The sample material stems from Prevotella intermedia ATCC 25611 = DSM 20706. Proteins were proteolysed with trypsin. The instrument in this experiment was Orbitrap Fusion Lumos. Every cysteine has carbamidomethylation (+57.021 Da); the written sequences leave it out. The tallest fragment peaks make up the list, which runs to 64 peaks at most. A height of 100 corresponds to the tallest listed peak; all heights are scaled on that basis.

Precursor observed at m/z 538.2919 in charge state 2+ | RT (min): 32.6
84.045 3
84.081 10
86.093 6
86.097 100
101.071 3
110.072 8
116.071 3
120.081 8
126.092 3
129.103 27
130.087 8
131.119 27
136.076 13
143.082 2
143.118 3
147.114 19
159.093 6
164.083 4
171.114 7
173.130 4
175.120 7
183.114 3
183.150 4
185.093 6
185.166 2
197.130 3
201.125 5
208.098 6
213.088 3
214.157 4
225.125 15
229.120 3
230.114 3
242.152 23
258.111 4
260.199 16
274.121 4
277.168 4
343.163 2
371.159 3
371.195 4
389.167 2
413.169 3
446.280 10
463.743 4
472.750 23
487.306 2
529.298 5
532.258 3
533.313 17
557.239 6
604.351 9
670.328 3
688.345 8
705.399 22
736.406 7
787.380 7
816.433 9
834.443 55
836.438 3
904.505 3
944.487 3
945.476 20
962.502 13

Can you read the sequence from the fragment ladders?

The precursor is at m/z 538.2919, its charge is 2+, and its neutral mass is 1074.569 Da.

y series | from C-terminus | start H2O + H+ (19.018):
y1 147.114: +128.096 = K
y2 260.199: +113.085 = L/I
y3 446.280: +186.081 = W
y4 533.313: +87.033 = S
y5 604.351: +71.038 = A
y6 705.399: +101.048 = T
y7 834.443: +129.044 = E
y8 962.502: +128.059 = Q
MH+ - last y ion: 113.07 = L/I

Here is the b series, read from the N-terminus and starting from a proton (1.007):
b2 242.152: +241.145 = tentatively L/I + Q, order unknown
b3 371.195: +129.043 = E

So the match is IQETASWLK, and its mass works out to 1074.571 Da. These steps cannot tell L from I.

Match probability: 0.99
Fragment ions: 84.045 immonium E-H2O, 84.081 immonium K-NH3, 86.097 immonium L/I, 101.071 immonium Q, 129.103 y1-H2O, 130.087 y1-NH3, 147.114 y1, 159.093 immonium W, 214.157 a2, 225.125 b2-NH3, 230.114 internal-QE-CO, 242.152 b2, 258.111 internal-QE, 260.199 y2, 274.121 internal-SW, 371.195 b3, 389.167 internal-ETAS, 446.280 y3, 472.750 y8-H2O(2+), 533.313 y4, 604.351 y5, 705.399 y6, 816.433 y7-H2O, 834.443 y7, 944.487 y8-H2O, 945.476 y8-NH3, 962.502 y8